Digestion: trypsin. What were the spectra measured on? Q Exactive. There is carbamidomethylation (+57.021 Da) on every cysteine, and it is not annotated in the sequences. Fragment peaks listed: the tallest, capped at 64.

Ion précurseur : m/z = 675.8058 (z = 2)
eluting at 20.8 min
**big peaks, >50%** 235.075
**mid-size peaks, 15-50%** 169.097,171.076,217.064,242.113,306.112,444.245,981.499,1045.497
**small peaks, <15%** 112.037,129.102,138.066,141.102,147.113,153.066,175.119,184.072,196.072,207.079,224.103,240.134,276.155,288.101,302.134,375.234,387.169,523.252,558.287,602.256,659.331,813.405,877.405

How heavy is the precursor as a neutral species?
Result 1349.597 Da; calc: (m/z − 1.00728) × 2.

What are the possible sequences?
M[Oxidation]SAPAAM[Oxidation]TNPAEK, 0.99

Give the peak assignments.
129.102 is y1-H2O; 141.102 is internal AP-CO; 147.113 is y1; 169.097 is internal AP; 171.076 is b2-CH4SO; 207.079 is a2; 217.064 is b2-H2O; 235.075 is b2; 240.134 is internal APA; 242.113 is b3-CH4SO; 276.155 is y2; 288.101 is b3-H2O; 306.112 is b3; 387.169 is internal PAAM[Oxidation]; 444.245 is y4; 523.252 is y10(2+); 558.287 is y5; 602.256 is internal PAAM[Oxidation]TN; 659.331 is y6; 813.405 is y8-CH4SO; 877.405 is y8; 981.499 is y10-CH4SO; 1045.497 is y10

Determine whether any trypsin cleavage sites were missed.
Missed sites: 0.

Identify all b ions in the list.
b2 and b3.